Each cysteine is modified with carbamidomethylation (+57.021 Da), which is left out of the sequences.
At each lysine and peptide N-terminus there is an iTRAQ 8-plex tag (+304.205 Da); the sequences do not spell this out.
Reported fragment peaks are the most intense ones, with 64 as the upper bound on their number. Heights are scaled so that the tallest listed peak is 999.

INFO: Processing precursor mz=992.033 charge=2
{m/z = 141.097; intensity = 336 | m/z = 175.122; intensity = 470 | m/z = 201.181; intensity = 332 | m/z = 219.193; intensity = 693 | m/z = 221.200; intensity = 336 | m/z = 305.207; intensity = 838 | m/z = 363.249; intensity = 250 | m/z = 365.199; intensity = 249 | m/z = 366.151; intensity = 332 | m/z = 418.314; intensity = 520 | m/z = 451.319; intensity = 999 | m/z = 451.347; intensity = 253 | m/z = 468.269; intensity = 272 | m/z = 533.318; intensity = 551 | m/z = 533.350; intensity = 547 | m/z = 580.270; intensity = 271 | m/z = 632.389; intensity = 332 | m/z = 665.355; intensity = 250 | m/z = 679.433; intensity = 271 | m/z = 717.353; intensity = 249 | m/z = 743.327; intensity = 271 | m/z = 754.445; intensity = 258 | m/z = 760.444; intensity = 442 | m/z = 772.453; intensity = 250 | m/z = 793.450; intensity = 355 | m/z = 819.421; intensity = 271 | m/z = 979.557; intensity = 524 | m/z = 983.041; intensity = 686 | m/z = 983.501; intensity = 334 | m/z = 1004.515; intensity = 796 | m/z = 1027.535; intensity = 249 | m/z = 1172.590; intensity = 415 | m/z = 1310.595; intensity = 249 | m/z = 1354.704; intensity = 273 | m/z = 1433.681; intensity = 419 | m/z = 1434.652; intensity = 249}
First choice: IDVQEDSVNEVK
Confidence: 99%
Alternative assignments: none in contention
Modified residues: only the fixed ones | Elemental formula: C71[13C]14H143N21[15N]2O30 | Calculated monoisotopic mass: 1982.0782 Da | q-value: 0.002
Ion assignments: 451.319 (y1); 533.318 (b2); 533.350 (y2-NH3); 632.389 (b3); 679.433 (y3); 760.444 (b4); 979.557 (y6); 983.041 (p-H2O 2+); 1004.515 (b6); 1172.590 (b8-H2O); 1433.681 (b10)

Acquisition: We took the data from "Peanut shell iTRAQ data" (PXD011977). Material from Arachis hypogaea was analysed. Sample details: run type: fraction series; material: shell; extract: high-pH reversed-phase peptide fraction; itraq channels: mixed treatment conditions. The digestion used trypsin. MS/MS acquired on TripleTOF 5600.